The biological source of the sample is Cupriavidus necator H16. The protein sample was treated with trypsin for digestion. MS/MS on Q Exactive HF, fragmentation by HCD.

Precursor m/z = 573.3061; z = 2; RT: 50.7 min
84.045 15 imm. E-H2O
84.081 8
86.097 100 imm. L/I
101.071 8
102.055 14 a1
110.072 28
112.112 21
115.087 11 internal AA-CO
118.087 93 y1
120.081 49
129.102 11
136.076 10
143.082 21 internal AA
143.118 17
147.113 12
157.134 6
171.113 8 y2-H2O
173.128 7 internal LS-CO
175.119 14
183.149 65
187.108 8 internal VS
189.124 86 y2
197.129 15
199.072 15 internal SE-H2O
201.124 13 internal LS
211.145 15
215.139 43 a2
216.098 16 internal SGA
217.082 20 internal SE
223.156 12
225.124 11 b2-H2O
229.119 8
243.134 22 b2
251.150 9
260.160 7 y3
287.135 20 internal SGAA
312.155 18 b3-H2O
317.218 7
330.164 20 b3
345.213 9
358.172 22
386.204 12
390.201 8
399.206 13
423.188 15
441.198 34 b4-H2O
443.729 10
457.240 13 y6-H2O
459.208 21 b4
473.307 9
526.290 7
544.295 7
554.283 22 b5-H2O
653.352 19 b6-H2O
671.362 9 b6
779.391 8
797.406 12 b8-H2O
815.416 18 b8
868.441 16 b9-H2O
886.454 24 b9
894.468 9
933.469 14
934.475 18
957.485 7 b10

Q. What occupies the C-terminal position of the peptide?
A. Valine, written V.

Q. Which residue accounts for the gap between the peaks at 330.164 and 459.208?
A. The gap comes to 129.044. The residue that fits is glutamate (E), residue mass 129.043.

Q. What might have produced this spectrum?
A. ELSEIVSGAAAV (0.99)

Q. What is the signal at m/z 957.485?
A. The ion observed at m/z 957.485 is b10. It represents the first 10 residues (ELSEIVSGAA), charge 1+.